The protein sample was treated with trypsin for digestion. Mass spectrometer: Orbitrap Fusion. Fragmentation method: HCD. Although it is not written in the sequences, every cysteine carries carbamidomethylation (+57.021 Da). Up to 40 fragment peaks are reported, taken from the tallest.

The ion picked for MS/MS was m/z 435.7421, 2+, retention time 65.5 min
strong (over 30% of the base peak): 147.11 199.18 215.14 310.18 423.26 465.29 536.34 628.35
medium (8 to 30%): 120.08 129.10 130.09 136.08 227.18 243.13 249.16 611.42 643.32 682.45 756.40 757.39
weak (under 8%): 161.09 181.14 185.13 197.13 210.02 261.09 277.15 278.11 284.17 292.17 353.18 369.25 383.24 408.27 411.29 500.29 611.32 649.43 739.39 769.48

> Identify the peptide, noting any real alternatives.
LEYGGLGR[Label:13C(6)]
Confidence: secure, 99%
Other possibilities: n/a

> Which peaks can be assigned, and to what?
136.08 [imm Y] | 181.14 [y_1] | 215.14 [a_2] | 243.13 [b_2] | 278.11 [internal-YGG] | 408.27 [y_4] | 465.29 [y_5] | 611.32 [y_6-NH3] | 628.35 [y_6] | 739.39 [y_7-H2O] | 757.39 [y_7]

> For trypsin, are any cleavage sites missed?
Zero.

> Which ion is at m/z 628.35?
The peak at m/z 628.35 is assigned to y_6, which represents the last 6 residues (YGGLGR), charge 1+.

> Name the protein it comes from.
Carboxymethylenebutenolidase homolog (CMBL, Q96DG6), residues 16 to 23.